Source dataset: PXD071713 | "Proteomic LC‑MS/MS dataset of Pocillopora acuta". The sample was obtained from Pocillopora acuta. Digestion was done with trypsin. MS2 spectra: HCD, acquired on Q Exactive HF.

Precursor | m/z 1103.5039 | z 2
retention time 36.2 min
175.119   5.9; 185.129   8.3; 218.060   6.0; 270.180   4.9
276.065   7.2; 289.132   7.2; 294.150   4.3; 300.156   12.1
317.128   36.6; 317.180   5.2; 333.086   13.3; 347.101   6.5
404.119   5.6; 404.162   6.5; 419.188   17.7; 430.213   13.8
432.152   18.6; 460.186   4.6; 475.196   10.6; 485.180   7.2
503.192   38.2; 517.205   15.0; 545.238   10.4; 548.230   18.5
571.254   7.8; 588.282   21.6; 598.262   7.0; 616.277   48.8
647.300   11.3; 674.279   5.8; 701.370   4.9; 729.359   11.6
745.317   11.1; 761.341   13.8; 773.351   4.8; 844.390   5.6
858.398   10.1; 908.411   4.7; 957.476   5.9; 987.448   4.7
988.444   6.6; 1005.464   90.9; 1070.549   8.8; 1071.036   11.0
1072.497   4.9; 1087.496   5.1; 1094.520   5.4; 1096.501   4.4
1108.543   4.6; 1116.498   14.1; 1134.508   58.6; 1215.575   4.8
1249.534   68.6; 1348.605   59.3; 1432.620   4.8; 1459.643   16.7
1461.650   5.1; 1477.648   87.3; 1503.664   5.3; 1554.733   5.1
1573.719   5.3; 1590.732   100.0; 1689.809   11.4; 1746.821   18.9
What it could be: {"IADC(cam)GVIEVDEPFNVERED": "firm"}
Mods: carbamidomethylation on C4 | Chemical formula: C93H144N24O36S | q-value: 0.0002 | From protein: Peptidyl-prolyl cis-trans isomerase (PMEA_00011024, A0AAU9VSF6) | Location: 198-216 | Neutral mass: 2204.993 Da
Peak identities: 185.13 [b2] | 218.06 [int(C(cam)G)] | 270.18 [int(GVI)] | 276.07 [int(DC(cam))] | 300.16 [b3] | 317.13 [int(C(cam)GV)] | 333.09 [int(DC(cam)G)] | 347.10 [int(ADC(cam))] | 419.19 [y3] | 430.21 [int(C(cam)GVI)] | 432.15 [int(DC(cam)GV)] | 460.19 [b4] | 517.21 [b5] | 548.23 [y4] | 588.28 [a6] | 598.26 [b6-H2O] | 616.28 [b6] | 647.30 [y5] | 701.37 [a7] | 729.36 [b7] | 761.34 [y6] | 858.40 [b8] | 908.41 [y7] | 957.48 [b9] | 987.45 [y8-H2O] | 988.44 [y8-NH3] | 1005.46 [y8] | 1072.50 [b10] | 1116.50 [y9-H2O] | 1134.51 [y9] | 1249.53 [y10] | 1348.61 [y11] | 1459.64 [y12-H2O] | 1477.65 [y12] | 1590.73 [y13] | 1689.81 [y14] | 1746.82 [y15]